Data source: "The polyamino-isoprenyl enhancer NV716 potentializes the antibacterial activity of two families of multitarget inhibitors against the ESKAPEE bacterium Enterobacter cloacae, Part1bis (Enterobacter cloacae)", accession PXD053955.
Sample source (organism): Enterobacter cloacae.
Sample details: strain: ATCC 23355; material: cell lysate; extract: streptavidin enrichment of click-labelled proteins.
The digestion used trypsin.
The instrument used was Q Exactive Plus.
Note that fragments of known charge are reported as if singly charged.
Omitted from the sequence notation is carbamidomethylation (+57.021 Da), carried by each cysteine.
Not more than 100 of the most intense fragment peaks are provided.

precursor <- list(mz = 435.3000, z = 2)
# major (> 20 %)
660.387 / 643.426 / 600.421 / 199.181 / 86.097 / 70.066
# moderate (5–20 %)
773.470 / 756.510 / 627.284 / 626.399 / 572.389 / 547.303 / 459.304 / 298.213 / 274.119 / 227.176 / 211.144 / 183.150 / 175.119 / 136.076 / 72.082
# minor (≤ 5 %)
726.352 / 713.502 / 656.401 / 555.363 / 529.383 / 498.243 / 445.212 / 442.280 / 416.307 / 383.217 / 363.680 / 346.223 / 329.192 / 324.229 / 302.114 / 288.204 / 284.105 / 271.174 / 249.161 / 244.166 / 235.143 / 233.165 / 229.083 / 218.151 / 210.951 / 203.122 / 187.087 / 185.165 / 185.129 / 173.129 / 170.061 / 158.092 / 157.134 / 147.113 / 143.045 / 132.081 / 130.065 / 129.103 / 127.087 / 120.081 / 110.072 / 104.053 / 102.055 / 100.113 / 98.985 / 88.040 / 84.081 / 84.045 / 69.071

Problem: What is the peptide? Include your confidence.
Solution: IIALLK(carb)R, probable

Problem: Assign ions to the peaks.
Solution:
* 175.119 = y1
* 346.223 = y2
* 459.304 = y3
* 572.389 = y4
* 643.426 = y5
* 756.510 = y6
* 227.176 = b2
* 298.213 = b3
* 158.092 = y1-NH3
* 329.192 = y2-NH3
* 442.280 = y3-NH3
* 555.363 = y4-NH3
* 626.399 = y5-NH3
* 199.181 = a2
* 157.134 = int. IA-CO
* 185.129 = int. IA
* 86.097 = Imm-L/I

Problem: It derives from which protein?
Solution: 3-dehydroquinate synthase (aroB, A0ABD0BLS1), residues 293 to 299; number of other genes with the same peptide: 12.

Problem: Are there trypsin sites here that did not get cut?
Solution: It has none.

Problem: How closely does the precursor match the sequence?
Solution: Compared with the calculated m/z (435.3002), the error amounts to -0.4 ppm.